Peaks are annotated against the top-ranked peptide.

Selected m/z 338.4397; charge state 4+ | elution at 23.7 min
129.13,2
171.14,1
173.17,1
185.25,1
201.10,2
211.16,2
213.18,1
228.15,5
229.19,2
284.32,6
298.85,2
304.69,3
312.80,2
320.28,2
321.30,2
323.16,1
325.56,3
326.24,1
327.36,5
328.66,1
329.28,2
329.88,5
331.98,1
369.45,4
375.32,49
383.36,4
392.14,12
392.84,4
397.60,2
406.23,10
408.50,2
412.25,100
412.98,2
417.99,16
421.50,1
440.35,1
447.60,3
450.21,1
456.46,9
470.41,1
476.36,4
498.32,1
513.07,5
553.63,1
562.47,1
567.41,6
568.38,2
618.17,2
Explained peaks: 567.41 y5, 392.14 y7(2+), 456.46 y8(2+), 513.07 y9(2+), 375.32 y10(3+), 417.99 y11(3+), 228.15 b2, 327.36 b3, 211.16 b2-17, 412.25 y11-18(3+) or a4
Interpretation: VQVIKDTPEHGK
Posterior probability: 99%
Mods: none
Elemental formula: C59H99N17O19
Precursor mass error: -0.5 ppm
Explained intensity: 70%
Bond coverage: 6 of 11
Source protein: Probable malate:quinone oxidoreductase 2 (mqo2, P65424)
Residues: 398-409
Measured neutral mass: 1349.730 Da

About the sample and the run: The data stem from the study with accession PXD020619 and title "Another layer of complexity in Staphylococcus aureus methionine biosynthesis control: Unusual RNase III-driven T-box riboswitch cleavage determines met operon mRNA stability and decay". The material is from Staphylococcus aureus subsp. aureus str. Newman. Cleavage enzyme: trypsin. Fragmentation was carried out by CID. Fragment tolerance: 0.5 m/z.